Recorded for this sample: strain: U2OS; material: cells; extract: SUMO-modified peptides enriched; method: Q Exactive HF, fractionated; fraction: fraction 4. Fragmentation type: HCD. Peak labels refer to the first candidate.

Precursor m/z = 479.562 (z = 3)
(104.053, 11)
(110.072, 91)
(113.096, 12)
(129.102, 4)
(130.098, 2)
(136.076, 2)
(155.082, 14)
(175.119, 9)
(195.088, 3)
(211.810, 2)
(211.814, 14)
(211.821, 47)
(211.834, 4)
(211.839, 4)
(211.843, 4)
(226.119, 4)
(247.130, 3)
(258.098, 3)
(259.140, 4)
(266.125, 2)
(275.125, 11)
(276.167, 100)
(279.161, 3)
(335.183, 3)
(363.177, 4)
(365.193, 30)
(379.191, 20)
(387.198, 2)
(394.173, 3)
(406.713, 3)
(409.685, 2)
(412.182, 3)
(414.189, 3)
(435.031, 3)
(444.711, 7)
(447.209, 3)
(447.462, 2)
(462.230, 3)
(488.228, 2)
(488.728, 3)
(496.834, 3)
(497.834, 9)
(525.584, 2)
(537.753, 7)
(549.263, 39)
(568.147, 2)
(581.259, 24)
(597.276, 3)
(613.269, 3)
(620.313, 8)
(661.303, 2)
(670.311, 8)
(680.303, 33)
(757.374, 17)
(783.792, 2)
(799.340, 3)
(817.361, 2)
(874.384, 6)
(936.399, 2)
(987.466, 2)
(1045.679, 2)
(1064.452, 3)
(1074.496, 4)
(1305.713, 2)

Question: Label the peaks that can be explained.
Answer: y2 at 276.167, immonium H at 110.072, y5 at 549.263, y6 at 680.303, b12 2+ at 581.259, b8 2+ at 379.191, b8 at 757.374, b2 at 155.082, immonium M at 104.053, y1 at 175.119, y13 2+ at 670.311, b7 at 620.313, y10 2+ at 537.753, b9 2+ at 444.711, y8 at 874.384, y10 at 1074.496, b3 at 226.119, b4 at 363.177, y2-NH3 at 259.140, y11-H2O 2+ at 597.276, y4 at 462.230, GH internal at 195.088, y13 3+ at 447.209, a4 at 335.183, y9 at 987.466, b10 2+ at 488.228, GAH internal at 266.125, y7 at 817.361, y13-H2O 2+ at 661.303

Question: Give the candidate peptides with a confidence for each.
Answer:
#1 PGAHSLGHMSADTR: near certain